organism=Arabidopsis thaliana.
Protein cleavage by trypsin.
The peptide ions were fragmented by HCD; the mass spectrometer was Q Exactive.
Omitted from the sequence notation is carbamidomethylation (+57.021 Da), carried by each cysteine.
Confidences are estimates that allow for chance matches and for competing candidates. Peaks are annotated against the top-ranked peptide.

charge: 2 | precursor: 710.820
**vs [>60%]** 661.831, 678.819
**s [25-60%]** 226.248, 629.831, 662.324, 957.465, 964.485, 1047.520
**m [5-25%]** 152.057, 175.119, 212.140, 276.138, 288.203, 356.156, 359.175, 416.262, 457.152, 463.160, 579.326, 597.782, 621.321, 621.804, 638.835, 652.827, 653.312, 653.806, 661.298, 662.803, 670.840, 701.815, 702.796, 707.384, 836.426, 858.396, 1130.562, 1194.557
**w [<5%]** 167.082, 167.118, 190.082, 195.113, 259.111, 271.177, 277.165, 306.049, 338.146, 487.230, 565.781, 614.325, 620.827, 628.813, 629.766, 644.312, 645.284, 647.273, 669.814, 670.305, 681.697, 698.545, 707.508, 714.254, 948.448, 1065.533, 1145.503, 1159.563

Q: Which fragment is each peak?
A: 175.119 [y1 +R]; 288.203 [y2 +L]; 416.262 [y4 +GA]; 579.326 [y5 +Y]; 707.384 [y6 +Q]; 836.426 [y7 +E]; 964.485 [y8 +Q]; 1145.503 [y9 +T(ph)]; 276.138 [b2 +KM(ox)]; 457.152 [b3 +T(ph)]; 714.254 [b5 +QE]; 271.177 [y2-NH3]; 1047.520 [y9-H3PO4]; 1194.557 [y10-H3PO4]; 597.782 [y10-H3PO4^2+]; 212.140 [b2-CH4SO]; 259.111 [b2-NH3]; 359.175 [b3-H3PO4]; 487.230 [b4-H3PO4]; 661.831 [parent-H3PO4^2+]; 678.819 [parent-CH4SO^2+]; 701.815 [parent-H2O^2+]

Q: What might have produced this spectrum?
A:
1. KM(ox)T(ph)QEQYGALR | 99%

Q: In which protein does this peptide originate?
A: GATA-type transcription activator N-terminal domain-containing protein (At3g56290, A0A384KZA2), residues 91 to 101.